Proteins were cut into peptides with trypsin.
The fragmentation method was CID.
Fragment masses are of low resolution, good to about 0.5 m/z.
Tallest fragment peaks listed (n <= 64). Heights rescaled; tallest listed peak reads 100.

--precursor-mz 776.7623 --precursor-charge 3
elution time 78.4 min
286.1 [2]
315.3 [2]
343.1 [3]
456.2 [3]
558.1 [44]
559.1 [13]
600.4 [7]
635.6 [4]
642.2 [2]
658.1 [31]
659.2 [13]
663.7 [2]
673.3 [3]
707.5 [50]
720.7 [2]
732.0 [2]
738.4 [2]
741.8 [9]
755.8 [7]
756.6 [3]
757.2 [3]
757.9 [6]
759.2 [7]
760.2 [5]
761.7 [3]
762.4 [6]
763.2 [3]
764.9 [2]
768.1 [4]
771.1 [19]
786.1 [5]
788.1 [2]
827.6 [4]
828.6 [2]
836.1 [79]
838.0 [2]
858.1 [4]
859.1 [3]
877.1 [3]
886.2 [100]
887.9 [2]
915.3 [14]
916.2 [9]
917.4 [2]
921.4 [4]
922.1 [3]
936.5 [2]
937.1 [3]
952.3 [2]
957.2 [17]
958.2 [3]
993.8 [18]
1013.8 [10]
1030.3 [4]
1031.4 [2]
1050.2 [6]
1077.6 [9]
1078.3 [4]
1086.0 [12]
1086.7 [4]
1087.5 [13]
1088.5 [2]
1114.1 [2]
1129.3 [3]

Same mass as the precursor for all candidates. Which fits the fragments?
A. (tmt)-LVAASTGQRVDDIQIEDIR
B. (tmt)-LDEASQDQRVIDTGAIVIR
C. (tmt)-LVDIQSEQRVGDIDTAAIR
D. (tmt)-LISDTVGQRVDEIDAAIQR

Answer: D
Tally of matched b and y ions: 7 for A, 8 for B, 7 for C and 22 for D.

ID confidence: very high, 99%
Annotated peaks: b1 343.1, b2 456.2, y5 558.1, y5 13C 559.1, b4 658.1, b4 13C 659.2, y6 673.3, y12(2+) or b11(2+) 707.5, b5 759.2, y15(2+) 836.1, b14(2+) 886.2, y8 or b7 915.3, b15(2+) 921.4, b16(2+) 957.2, y18(2+) 993.8, b17(2+) 1013.8, y9 1030.3, y9 13C 1031.4, b18(2+) 1077.6, y10 1129.3